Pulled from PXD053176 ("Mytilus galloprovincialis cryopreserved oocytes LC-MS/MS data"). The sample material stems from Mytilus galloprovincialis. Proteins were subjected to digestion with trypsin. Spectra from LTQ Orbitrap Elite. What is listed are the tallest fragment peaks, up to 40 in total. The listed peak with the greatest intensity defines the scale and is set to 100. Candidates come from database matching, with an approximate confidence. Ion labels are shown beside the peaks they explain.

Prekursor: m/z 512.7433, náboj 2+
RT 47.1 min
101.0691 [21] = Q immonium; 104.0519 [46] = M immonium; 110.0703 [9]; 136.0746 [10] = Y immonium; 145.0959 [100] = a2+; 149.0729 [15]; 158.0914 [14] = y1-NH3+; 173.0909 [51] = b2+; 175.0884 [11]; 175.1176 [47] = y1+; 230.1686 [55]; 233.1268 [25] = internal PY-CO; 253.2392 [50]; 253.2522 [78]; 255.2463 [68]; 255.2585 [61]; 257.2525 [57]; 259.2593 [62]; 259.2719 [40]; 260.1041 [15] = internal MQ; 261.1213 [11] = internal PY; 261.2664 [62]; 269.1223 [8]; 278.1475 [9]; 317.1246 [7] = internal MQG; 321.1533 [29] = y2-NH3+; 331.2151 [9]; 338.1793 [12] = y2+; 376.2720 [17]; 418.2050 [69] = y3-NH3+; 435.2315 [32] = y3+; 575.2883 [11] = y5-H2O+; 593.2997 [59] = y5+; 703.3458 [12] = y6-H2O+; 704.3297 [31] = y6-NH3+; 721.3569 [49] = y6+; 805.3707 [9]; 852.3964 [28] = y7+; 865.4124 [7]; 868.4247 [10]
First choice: TAMQGTPYR
Est. probability: 0.99
Monoisotopic mass: 1023.4808 Da; Share of listed intensity explained: 52%; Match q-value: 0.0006; Precursor neutral mass: 1023.472 Da; Order not fixed by the main ion series: T1-A2, G5-T6